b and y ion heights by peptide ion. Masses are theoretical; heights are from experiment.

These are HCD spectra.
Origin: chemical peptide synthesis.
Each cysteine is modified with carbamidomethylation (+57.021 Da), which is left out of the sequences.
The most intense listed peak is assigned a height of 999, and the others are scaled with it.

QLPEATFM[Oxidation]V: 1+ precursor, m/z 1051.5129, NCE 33
1) 242.150|239 = b2
2) 265.122|844 = y2
3) 339.203|127 = b3
4) 412.190|478 = y3
5) 468.245|70 = b4
6) 513.238|113 = y4
7) 539.282|98 = b5
8) 584.275|127 = y5
9) 640.330|84 = b6
10) 713.317|28 = y6
11) 787.398|70 = b7
12) 810.370|999 = y7
13) 923.454|42 = y8
14) 934.434|42 = b8

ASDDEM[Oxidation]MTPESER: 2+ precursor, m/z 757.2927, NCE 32
1) 159.076|130 = b2
2) 175.119|170 = y1
3) 274.103|250 = b3
4) 304.162|40 = y2
5) 389.130|40 = b4
6) 391.194|140 = y3
7) 520.236|50 = y4
8) 617.289|999 = y5
9) 665.208|50 = b6
10) 718.337|420 = y6
11) 849.377|380 = y7
12) 996.412|180 = y8
13) 1125.455|50 = y9
14) 1240.482|60 = y10
15) 1355.509|50 = y11

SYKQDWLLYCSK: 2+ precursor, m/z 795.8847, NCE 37
1) 147.113|270 = y1
2) 234.145|549 = y2
3) 251.103|70 = b2
4) 379.198|50 = b3
5) 394.175|999 = y3
6) 507.256|190 = b4
7) 557.239|989 = y4
8) 622.283|80 = b5
9) 670.323|579 = y5
10) 670.837|40 = y10(2+)
11) 783.407|320 = y6
12) 808.362|60 = b6
13) 921.446|40 = b7
14) 969.486|190 = y7
15) 1084.513|210 = y8
16) 1212.572|140 = y9
17) 1340.667|60 = y10